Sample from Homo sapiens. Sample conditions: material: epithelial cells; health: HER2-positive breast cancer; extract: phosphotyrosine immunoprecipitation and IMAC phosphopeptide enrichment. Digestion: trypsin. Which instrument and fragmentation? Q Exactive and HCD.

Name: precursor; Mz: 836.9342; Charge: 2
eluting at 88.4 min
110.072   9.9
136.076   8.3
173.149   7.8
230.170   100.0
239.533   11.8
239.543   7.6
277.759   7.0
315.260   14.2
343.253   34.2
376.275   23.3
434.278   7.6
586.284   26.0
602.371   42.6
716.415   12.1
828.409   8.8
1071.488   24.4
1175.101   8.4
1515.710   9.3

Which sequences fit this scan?
(tmt)-IY(ph)LEENPEK(tmt)
ID confidence: confident

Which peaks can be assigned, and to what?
[(376.275, "y1"), (602.371, "y3"), (716.415, "y4"), (343.253, "b1"), (586.284, "b2"), (828.409, "b4"), (1071.488, "b6"), (315.260, "a1"), (136.076, "immonium Y"), (230.170, "tag ion")]